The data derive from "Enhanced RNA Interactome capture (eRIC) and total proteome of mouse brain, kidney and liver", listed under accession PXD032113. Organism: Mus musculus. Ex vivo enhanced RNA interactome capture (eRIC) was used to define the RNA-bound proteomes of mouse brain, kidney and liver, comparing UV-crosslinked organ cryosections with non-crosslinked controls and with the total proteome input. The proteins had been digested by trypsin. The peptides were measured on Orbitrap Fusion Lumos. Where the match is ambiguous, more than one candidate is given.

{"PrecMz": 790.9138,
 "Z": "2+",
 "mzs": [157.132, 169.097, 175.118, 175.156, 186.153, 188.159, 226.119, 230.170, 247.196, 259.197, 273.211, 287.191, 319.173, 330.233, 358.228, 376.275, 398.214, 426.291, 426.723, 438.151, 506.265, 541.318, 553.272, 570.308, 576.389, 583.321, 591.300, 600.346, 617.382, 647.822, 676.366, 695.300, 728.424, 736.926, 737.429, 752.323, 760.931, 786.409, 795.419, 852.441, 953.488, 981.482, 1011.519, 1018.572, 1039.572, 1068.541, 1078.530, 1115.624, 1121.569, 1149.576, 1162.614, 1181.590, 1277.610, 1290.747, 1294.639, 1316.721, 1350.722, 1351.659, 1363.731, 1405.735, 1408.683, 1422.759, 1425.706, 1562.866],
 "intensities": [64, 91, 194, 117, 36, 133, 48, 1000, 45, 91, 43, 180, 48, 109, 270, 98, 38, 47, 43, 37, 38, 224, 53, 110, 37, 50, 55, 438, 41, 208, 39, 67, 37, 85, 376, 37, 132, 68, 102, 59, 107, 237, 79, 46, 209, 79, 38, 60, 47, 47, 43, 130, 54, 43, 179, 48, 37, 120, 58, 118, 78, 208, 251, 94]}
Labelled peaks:
mz,ion
175.118,y1 +R
319.173,y3 +SG
600.346,y6 +PAL
786.409,y8 +GE
1011.519,y10 +PQ
506.265,y10++
1068.541,y11 +G
1181.590,y12 +P(ox)
591.300,y12++
1294.639,y13 +P(ox)
647.822,y13++
287.191,b1 +(tmt)-G
570.308,b4 +P(ox)P(ox)G
795.419,b6 +PQ
852.441,b7 +G
981.482,b8 +E
1078.530,b9 +P
1149.576,b10 +A
583.321,y6-NH3
1277.610,y13-NH3
259.197,a1
953.488,a8
230.170,intact tag
Candidate: (tmt)-GP(ox)P(ox)GPQGEPALSGR
ID confidence: 90%
Lower-ranked matches: -
Mods: a TMT 6/10/11-plex tag on the N-terminus, oxidation on P2 and oxidation on P3; Elemental formula: C64[13C]4H110N19[15N]O23; Error: -1.7 ppm; Cleavages seen: 11 of 13; Protein match: Collagen alpha-3(IV) chain (Col4a3, Q9QZS0); Organism: Mus musculus; Stretches of unproven order: P5-Q6, S12-G13